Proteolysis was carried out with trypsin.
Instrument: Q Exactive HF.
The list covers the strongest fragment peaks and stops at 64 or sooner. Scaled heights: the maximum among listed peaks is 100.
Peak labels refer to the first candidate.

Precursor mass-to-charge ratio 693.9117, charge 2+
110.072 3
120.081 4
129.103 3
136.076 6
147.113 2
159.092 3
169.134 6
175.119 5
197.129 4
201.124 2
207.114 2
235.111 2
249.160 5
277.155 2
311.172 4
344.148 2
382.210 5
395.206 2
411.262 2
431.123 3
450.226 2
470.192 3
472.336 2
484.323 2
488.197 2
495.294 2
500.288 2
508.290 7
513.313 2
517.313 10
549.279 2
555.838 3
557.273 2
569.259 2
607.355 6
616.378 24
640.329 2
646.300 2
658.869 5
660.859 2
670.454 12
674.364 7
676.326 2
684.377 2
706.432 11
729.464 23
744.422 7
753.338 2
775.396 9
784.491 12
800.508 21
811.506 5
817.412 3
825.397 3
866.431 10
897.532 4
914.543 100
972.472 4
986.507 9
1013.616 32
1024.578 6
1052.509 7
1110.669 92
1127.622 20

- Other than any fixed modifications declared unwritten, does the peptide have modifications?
  The answer is no.

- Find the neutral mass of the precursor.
  The neutral mass is 1385.809 Da, from (m/z − 1.00728) × 2.

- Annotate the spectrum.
  y1: 175.119
y4: 517.313
y5: 616.378
y6: 729.464
y7: 800.508
y8: 914.543
y9: 1013.616
y10: 1110.669
y10 2+: 555.838
b2: 277.155
y4-NH3: 500.288
a2: 249.160
int(PV-CO): 169.134
int(PV): 197.129
int(VT): 201.124
int(PVN): 311.172
int(PVNA): 382.210
int(PVNAL): 495.294
imm Y: 136.076

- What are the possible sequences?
  YLPVNALVTQLR
ID confidence: 99%

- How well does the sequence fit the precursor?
  The calculated value is m/z 693.9088, and the resulting error is +4.2 ppm.

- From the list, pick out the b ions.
  b2.

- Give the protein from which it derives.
  MBOAT domain-containing protein (BN1205_056050, A0A0F7UQ96, Toxoplasma gondii), residues 833 to 844 (not unique: other genes encoding it, 1).

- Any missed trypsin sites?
  Zero missed sites.